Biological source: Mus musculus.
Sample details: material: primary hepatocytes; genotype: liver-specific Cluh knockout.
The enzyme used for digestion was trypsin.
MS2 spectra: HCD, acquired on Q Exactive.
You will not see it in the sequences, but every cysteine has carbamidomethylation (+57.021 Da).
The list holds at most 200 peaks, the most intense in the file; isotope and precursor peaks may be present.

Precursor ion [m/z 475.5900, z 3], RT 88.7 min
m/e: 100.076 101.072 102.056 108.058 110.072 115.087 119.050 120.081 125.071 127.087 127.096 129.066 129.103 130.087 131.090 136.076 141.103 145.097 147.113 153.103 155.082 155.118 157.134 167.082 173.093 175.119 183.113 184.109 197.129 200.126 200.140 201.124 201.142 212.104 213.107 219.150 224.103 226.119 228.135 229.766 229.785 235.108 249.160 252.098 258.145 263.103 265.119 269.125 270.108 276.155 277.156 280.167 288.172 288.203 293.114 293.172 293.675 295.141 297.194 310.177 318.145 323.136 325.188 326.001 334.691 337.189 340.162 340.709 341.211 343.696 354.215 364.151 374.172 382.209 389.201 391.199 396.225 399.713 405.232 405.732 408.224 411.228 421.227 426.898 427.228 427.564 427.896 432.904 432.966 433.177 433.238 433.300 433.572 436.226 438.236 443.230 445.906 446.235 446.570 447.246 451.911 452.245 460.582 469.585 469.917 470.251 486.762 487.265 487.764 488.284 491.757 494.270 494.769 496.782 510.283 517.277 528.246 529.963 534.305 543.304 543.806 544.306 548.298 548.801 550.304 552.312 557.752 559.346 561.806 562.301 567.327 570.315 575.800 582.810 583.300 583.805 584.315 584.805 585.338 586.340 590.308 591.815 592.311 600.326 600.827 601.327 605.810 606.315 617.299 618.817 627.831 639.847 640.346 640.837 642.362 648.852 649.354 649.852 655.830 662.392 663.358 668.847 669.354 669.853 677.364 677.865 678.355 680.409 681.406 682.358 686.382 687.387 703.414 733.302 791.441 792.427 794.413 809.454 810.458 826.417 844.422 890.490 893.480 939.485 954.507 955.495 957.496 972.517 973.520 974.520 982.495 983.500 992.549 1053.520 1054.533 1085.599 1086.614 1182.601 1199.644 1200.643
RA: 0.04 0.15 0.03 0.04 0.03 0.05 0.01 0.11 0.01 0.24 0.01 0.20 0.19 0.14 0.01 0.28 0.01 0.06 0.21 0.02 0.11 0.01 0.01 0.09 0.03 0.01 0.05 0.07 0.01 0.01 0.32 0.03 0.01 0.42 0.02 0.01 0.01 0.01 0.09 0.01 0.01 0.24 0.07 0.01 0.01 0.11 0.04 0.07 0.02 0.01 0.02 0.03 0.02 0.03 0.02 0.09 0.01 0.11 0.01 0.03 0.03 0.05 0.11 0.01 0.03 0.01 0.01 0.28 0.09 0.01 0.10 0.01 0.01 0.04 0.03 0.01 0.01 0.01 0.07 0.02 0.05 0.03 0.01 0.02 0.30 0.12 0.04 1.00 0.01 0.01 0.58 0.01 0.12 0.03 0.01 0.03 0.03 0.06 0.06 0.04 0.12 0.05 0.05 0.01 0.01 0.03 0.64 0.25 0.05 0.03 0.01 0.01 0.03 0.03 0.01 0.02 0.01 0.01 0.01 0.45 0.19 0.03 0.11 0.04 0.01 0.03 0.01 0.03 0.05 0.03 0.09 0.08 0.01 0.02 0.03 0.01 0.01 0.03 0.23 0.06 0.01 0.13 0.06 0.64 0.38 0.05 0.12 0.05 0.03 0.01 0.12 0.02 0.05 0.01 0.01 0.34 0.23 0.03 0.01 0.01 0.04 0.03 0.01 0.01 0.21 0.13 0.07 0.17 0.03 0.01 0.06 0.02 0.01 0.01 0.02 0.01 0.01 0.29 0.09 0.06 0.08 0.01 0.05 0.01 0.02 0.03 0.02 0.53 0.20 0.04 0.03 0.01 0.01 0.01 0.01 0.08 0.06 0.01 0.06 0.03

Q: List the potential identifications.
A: AGPNIYELRTYK, probability 99%

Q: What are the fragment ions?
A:
432.90,y10^3
600.33,y9^2
486.76,y7^2
433.24,y10^3 13C
972.52,y7
543.30,y8^2
212.10,internal-PN
600.83,y9^2 13C
648.85,y10^2
200.14,internal-NI-CO
809.45,y6
340.71,y5^2
136.08,Imm-Y
487.27,y7^2 13C
127.09,internal-GP-CO
649.35,y10^2 13C
147.11,y1
677.36,y11^2
129.07,b2
973.52,y7 13C
543.81,y8^2 13C
129.10,y1-H2O
680.41,y5
101.07,a2
130.09,y1-NH3
677.87,y11^2 13C
591.82,y9-NH3^2
433.57,y10^3 13C2
451.91,y11^3
325.19,internal-PNI
155.08,internal-GP
228.14,internal-NI
341.21,y5^2 13C
810.46,y6 13C
567.33,y4
1085.60,y8
184.11,internal-PN-CO
405.23,y6^2
249.16,internal-IY-CO
269.13,internal-GPN
592.31,y9-NH3^2 13C
1199.64,y9
640.35,y10-NH3^2
323.14,b4-NH3
601.33,y9^2 13C2
487.76,y7^2 13C2
452.25,y11^3 13C
265.12,internal-TY
974.52,y7 13C2
382.21,internal-GPNI
649.85,y10^2 13C2
310.18,y2
562.30,internal-YELR
544.31,y8^2 13C2
1200.64,y9 13C
102.06,Imm-E
955.50,y7-NH3
668.85,y11-NH3^2
411.23,y3
639.85,y10-H2O^2
213.11,internal-PN 13C
405.73,y6^2 13C
277.16,internal-IY
791.44,y6-H2O
954.51,y7-H2O
293.11,internal-YE
391.20,internal-NIY
792.43,y6-NH3
340.16,b4
669.35,y11-NH3^2 13C
534.31,internal-LRTY
396.23,y6-H2O^2
669.85,y11-NH3^2 13C2
469.92,parent-NH3^3
469.59,parent-H2O^3
201.14,internal-NI-CO 13C
131.09,y1-NH3 13C
226.12,b3
550.30,y4-NH3